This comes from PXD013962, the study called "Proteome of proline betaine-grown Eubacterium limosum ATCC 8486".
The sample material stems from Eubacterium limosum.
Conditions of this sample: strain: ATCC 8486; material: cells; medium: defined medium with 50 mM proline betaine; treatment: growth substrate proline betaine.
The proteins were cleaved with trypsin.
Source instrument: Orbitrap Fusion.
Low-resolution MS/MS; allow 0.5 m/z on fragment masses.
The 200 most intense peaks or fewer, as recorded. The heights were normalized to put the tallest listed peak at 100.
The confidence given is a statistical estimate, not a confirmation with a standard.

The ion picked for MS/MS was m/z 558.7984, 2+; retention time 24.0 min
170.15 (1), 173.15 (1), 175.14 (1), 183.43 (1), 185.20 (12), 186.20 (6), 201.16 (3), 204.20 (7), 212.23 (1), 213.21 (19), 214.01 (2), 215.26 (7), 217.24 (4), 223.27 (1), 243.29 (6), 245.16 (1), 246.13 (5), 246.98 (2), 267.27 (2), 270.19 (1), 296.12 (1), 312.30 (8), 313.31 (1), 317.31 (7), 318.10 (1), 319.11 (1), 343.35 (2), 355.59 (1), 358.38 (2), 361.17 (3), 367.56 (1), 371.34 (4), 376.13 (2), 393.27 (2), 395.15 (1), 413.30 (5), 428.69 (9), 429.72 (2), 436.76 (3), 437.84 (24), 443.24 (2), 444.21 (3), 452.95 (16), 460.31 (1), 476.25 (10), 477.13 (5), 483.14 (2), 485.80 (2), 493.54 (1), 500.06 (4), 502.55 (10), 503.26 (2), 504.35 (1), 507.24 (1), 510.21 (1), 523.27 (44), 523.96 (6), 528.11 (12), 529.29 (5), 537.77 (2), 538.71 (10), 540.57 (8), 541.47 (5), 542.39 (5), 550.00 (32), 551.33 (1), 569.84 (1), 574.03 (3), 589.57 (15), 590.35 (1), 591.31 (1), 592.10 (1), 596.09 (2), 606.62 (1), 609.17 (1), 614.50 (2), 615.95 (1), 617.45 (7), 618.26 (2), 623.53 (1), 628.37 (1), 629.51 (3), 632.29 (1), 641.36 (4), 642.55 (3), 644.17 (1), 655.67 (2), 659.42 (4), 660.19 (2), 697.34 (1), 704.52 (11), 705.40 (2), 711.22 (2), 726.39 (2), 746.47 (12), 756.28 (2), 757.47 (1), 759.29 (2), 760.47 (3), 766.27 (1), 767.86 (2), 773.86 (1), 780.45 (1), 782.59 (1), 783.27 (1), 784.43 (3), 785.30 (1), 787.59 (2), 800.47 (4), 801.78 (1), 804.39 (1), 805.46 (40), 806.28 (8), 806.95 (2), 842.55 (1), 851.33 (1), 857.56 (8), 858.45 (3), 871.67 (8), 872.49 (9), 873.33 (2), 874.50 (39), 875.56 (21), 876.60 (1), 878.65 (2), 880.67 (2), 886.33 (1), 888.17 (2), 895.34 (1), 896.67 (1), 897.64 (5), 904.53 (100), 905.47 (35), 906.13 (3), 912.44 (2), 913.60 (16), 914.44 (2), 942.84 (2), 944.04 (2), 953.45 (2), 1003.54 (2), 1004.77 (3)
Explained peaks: 246.13: y2; 361.17: y3; 476.25: y4; 704.52: y6; 805.46: y7; 904.53: y8; 452.95: y8^2; 1003.54: y9; 502.55: y9^2; 213.21: b2; 312.30: b3; 413.30: b4; 641.36: b6; 185.20: a2; 550.00: p-18^2; 705.40: y6 M+1; 806.28: y7 M+1; 905.47: y8 M+1
Top candidate: IVVTDIDDAR
Match confidence: very high, 99%
Mods: none; Molecular formula: C47H81N13O18; Explained intensity: 40%; Precursor neutral mass: 1115.582 Da; Residues the ladder does not order: D5-I6, A9-R10